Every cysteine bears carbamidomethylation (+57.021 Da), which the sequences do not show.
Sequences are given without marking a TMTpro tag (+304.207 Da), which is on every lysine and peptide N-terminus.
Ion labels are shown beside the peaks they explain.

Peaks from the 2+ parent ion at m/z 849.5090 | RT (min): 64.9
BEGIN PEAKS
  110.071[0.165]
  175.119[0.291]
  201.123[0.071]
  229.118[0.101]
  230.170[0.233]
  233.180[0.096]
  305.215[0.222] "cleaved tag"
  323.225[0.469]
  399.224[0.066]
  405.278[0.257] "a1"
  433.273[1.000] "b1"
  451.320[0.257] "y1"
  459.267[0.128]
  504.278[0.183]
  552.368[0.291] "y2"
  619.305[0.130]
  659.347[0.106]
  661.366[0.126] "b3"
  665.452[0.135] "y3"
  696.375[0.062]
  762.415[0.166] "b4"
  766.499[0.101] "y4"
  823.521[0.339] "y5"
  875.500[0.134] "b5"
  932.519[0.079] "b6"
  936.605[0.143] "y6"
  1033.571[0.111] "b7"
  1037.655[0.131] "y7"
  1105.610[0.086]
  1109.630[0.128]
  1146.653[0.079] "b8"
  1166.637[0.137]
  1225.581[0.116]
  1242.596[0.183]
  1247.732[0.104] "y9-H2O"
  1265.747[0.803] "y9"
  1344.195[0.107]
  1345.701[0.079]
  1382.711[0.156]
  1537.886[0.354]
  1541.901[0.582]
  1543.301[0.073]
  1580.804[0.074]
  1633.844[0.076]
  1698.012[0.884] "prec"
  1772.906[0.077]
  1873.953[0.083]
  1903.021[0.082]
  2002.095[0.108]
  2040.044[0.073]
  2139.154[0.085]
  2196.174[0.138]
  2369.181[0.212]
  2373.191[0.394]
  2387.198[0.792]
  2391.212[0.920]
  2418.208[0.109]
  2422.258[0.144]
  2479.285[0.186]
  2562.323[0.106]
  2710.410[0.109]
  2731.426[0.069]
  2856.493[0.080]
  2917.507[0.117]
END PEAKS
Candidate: QPMTLGTITK
Confidence: 99%
Next best: nothing close
Molecular formula: C63[13C]14H134N14[15N]4O21S; Theoretical neutral mass: 1697.0043 Da; Mass error: -0.5 ppm; Intensity explained: 40%; Backbone bonds with an ion: 8 of 9; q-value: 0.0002; Observed mass: 1697.003 Da; Residues the ladder does not order: P2-M3

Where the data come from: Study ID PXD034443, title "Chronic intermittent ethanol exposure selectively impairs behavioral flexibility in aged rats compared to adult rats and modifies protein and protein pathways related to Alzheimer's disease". The analysed material came from Rattus norvegicus. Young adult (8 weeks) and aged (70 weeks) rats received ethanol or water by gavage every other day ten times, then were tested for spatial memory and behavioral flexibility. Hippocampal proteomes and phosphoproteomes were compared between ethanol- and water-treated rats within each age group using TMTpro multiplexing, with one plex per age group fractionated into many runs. Recorded for this sample: material: hippocampus; time: young adult (8 weeks old at start); tmt mix: ethanol gavage and water gavage rats; fraction: 14. Cleavage enzyme: trypsin. Recorded on Q Exactive HF.